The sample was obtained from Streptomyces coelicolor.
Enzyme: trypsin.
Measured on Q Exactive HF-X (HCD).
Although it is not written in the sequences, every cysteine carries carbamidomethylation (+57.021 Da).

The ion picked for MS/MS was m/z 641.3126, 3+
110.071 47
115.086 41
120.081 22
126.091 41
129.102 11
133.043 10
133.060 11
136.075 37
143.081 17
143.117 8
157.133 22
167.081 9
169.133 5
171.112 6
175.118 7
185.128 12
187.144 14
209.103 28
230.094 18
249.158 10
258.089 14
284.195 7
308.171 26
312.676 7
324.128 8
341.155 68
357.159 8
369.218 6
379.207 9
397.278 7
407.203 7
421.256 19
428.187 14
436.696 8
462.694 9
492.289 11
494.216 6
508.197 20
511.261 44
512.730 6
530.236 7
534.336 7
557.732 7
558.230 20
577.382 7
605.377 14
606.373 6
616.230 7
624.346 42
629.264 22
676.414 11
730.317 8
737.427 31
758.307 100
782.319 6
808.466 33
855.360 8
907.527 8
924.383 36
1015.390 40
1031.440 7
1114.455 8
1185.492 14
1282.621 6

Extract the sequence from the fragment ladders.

With m/z 641.3126 and charge 3+, the precursor has a neutral mass of 1920.916 Da.

y series | from C-terminus | start H2O + H+ (19.018):
y1 133.060: +114.042 = N
y3 341.155: +208.095 = a gap that may be A + H (this step gives no order)
y? 511.261: +170.106 = a gap that may be A + V, or G + L/I (this step gives no order)
y? 624.346: +113.085 = L/I
y? 737.427: +113.081 = L/I
y? 808.466: +71.039 = A
y? 907.527: +99.061 = V
Gap from the last y ion to MH+: 1014.40 = a gap, left open

Start at 1.007 (a proton) and follow the b series from the N-terminus:
b2 143.081: +142.074 = possibly A + A
b? 558.230: +415.149 = a gap, left open
b? 629.264: +71.034 = A
b? 758.307: +129.043 = E
b? 855.360: +97.053 = P
b? 1015.390: +160.030 = C(+57.02)
b? 1114.455: +99.065 = V
b? 1185.492: +71.037 = A

That gives {142.074}{415.149}AEPCVALL{170.106}{208.095}N; these steps do not settle the rest. L is written for L/I.

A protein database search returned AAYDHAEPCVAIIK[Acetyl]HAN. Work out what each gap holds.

Gap 142.074 -> AA (142.074)
Gap 415.149 -> YDH (415.149)
Gap 170.106 -> K[Acetyl] (170.106)
Gap 208.095 -> HA (208.096)
Whole peptide: calculated 1920.915 Da, measured 1920.916.

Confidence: 99%
Marked peaks: 110.071 imm. H, 115.086 a2, 126.091 imm. K(ac)-NH3, 133.043 imm. C(cam), 133.060 y1, 136.075 imm. Y, 143.081 b2, 143.117 imm. K(ac), 157.133 internal-AI-CO, 171.112 internal-VA, 185.128 internal-AI, 209.103 internal-HA, 230.094 internal-PC-CO, 258.089 internal-PC, 284.195 internal-IK[Acetyl], 308.171 internal-K[Acetyl]H, 312.676 y5++, 324.128 y3-NH3, 341.155 y3, 357.159 internal-PCV, 369.218 y6++, 379.207 internal-K[Acetyl]HA, 397.278 internal-IIK[Acetyl], 421.256 internal-IK[Acetyl]H, 428.187 b8++, 492.289 internal-IK[Acetyl]HA, 508.197 b9++, 511.261 y4, 530.236 a5, 534.336 internal-IIK[Acetyl]H, 557.732 b10++, 558.230 b5, 624.346 y5, 629.264 b6, 730.317 a7, 737.427 y6, 758.307 b7, 808.466 y7, 855.360 b8, 907.527 y8, 1015.390 b9, 1114.455 b10, 1185.492 b11